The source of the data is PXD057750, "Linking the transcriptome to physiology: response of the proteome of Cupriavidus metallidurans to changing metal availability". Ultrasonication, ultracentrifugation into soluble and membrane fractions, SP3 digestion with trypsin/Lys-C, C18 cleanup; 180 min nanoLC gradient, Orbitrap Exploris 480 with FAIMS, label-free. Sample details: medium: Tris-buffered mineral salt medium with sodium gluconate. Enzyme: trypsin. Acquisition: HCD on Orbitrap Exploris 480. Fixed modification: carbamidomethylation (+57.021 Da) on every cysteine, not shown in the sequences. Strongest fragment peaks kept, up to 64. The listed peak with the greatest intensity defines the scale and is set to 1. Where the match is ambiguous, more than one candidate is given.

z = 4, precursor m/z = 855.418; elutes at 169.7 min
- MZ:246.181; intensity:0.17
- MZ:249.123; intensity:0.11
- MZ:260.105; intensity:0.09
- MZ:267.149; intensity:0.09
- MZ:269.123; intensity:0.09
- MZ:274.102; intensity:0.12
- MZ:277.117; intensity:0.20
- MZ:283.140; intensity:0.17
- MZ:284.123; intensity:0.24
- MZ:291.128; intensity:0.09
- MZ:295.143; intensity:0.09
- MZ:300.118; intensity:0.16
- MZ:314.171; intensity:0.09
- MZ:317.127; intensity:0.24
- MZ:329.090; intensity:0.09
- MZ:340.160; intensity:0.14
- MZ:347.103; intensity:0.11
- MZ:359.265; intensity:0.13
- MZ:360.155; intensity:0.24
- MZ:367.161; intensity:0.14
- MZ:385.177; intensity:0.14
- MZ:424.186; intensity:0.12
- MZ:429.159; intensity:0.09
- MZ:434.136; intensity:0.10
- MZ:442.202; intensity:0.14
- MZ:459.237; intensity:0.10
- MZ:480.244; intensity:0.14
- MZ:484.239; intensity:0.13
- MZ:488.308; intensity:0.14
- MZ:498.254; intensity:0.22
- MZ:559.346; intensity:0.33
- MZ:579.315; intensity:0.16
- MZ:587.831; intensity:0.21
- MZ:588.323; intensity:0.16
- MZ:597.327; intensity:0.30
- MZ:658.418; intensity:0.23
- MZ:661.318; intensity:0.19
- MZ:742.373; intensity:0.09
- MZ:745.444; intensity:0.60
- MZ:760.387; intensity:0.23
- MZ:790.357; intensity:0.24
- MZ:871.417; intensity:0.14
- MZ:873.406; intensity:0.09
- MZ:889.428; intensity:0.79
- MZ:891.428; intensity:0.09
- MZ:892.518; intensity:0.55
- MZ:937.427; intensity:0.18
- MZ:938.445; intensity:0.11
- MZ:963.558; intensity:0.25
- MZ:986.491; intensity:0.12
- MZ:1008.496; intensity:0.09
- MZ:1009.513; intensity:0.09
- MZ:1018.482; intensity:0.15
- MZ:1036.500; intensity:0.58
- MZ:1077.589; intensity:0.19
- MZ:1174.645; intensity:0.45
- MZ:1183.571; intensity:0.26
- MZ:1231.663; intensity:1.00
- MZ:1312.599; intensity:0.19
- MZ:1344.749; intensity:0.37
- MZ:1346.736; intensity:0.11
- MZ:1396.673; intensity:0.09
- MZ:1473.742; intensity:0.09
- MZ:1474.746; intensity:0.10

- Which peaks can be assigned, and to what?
  246.181 y2 | 249.123 int EF-28 | 260.105 int CV | 267.149 int FF-28 | 269.123 int GPN | 274.102 int SEG | 277.117 int EF | 283.140 int PNA | 284.123 int PDA | 295.143 int FF | 314.171 int AEL | 317.127 int GCV | 329.090 int EGC-18 | 340.160 int GPNA | 347.103 int EGC | 359.265 y3 | 424.186 int EFF | 434.136 int SEGC | 484.239 b5 | 488.308 y4 | 498.254 int PDATL | 559.346 y5 | 579.315 b6-18 | 587.831 y11^2+ | 597.327 b6 | 658.418 y6 | 661.318 int PDATLY | 742.373 b7-18 | 745.444 y7 | 760.387 b7 | 871.417 b8-18 | 889.428 b8 | 892.518 y8 | 963.558 y9 | 1008.496 a9 | 1018.482 b9-18 | 1036.500 b9 | 1077.589 y10 | 1174.645 y11 | 1183.571 b10 | 1231.663 y12 | 1312.599 b11 | 1344.749 y13

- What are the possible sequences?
  VPDATLYEFFETESEGCVLGPNAFSVAELVK - 99%

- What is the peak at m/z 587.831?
  m/z 587.831: y11^2+, the last 11 residues (PNAFSVAELVK), charge 2+.

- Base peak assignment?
  The ion y12 gives the peak at m/z 1231.663; it corresponds to the last 12 residues (GPNAFSVAELVK), charge 1+.

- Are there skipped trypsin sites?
  None present.